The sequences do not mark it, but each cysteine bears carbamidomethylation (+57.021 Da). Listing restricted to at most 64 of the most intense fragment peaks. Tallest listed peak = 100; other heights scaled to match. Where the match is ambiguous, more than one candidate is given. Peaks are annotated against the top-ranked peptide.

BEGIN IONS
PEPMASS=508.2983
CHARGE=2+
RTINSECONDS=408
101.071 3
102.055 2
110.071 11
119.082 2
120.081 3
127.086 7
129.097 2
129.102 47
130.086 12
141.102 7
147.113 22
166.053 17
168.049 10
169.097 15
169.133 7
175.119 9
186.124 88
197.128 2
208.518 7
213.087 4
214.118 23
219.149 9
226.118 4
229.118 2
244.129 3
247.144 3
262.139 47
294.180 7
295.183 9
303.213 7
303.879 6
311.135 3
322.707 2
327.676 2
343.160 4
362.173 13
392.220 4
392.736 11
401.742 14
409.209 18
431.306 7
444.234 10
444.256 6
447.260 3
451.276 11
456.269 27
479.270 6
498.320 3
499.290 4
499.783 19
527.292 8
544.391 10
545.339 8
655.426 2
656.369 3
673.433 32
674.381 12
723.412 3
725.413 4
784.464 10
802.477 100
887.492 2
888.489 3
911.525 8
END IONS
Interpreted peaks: 102.055 = imm(E), 129.102 = y(1)-H2O, 130.086 = y(1)-NH3, 147.113 = y(1), 186.124 = a(2), 214.118 = b(2), 229.118 = int. VE, 303.213 = y(2), 343.160 = b(3), 392.736 = y(6)-H2O 2+, 401.742 = y(6) 2+, 431.306 = y(3), 451.276 = y(7) 2+, 499.290 = precursor-H2O 2+, 499.783 = precursor-NH3 2+, 544.391 = y(4), 655.426 = y(5)-H2O, 673.433 = y(5), 784.464 = y(6)-H2O, 802.477 = y(6)
Best match: NVEELKRK (prob. 99%)
Chemical formula: C43H78N14O14
Monoisotopic mass: 1014.5822 Da
Precursor mass error: -0.1 ppm
Explained intensity: 55%
Bonds covered: 7 of 7
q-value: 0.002
Protein match: Laminin subunit beta-1 (LAMB1, P07942)
Species: Homo sapiens

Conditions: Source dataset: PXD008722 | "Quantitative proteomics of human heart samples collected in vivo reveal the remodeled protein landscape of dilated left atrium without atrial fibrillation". The sample derives from Homo sapiens. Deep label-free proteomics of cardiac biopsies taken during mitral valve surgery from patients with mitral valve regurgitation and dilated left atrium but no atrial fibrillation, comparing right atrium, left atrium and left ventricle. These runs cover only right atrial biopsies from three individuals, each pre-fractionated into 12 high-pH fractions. For digestion, trypsin was used. Spectra were recorded on Q Exactive using HCD fragmentation.